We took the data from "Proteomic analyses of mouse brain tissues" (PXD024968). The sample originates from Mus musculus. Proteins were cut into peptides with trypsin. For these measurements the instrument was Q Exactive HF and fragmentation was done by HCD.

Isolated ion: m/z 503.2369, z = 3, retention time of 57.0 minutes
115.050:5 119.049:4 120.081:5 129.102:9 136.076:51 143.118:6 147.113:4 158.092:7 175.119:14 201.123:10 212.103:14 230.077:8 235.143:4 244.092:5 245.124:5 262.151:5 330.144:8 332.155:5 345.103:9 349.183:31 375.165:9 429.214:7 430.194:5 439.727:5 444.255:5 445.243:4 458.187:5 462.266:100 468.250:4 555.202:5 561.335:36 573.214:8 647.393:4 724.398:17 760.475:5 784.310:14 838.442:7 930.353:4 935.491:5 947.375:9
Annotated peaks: {"175.12": "y1+", "262.15": "y2+", "349.18": "y3+", "462.27": "y4+", "561.34": "y5+", "724.40": "y6+", "838.44": "y7+", "935.49": "y8+", "468.25": "y8++", "115.05": "b2+", "230.08": "b3+", "345.10": "b4+", "458.19": "b5+", "573.21": "b6+", "784.31": "b8+", "947.38": "b9+", "158.09": "y1-NH3+", "245.12": "y2-NH3+", "332.16": "y3-NH3+", "444.26": "y4-H2O+", "445.24": "y4-NH3+", "555.20": "b6-H2O+", "930.35": "b9-NH3+", "430.19": "a5+", "201.12": "internal LS", "212.10": "internal PN", "375.17": "internal PNY", "136.08": "imm. Y"}
Candidate: GGDDLDPNYVLSSR, 99%
Modified residues: none
Calculated mass: 1506.6951 Da
Intensity explained: 86%
Bond coverage: 12 of 13
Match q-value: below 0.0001
Observed mass: 1506.689 Da
Stretches of unproven order: none